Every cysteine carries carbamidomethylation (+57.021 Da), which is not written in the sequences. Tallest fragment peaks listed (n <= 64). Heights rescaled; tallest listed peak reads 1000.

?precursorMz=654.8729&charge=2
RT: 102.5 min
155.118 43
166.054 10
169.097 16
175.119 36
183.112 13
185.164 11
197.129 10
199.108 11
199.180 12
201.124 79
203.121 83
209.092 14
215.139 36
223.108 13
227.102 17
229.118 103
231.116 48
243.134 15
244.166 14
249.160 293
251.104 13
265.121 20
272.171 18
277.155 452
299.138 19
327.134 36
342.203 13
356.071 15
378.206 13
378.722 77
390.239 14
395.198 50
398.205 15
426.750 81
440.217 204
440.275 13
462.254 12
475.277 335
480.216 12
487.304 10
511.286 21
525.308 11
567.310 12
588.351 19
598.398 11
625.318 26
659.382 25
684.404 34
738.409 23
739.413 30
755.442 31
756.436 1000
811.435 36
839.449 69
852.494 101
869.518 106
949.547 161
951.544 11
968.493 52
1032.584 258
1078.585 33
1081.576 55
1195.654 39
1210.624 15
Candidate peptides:
#1 IYYIPATQIAR - 90%
Molecular formula: C62H97N15O16
Precursor error: +5.7 ppm
Matched intensity: 63%
Bond coverage: 8 of 10
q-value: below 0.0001
Protein match: Ferredoxin oxidoreductase gamma subunit (forG2, O67231)
Marked peaks: 175.119 = y1 | 487.304 = y4 | 588.351 = y5 | 659.382 = y6 | 756.436 = y7 | 378.722 = y7++ | 869.518 = y8 | 1032.584 = y9 | 1195.654 = y10 | 277.155 = b2 | 440.217 = b3 | 739.413 = y7-NH3 | 852.494 = y8-NH3 | 426.750 = y8-NH3++ | 249.160 = a2 | 169.097 = internal PA | 299.138 = internal YY-CO | 327.134 = internal YY | 398.205 = internal PATQ | 511.286 = internal PATQI

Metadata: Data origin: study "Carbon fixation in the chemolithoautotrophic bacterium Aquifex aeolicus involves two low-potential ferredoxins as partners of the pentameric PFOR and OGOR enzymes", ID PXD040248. The sample was prepared from Aquifex aeolicus. Experimental condition: strain: VF5; material: cells; medium: SME mineral medium with thiosulfate under H2/CO2; time: late exponential phase; extract: total protein extract (5% SDS), S-Trap digestion. The protein sample was treated with trypsin for digestion. Tandem mass spectra were obtained on Q Exactive by means of HCD fragmentation.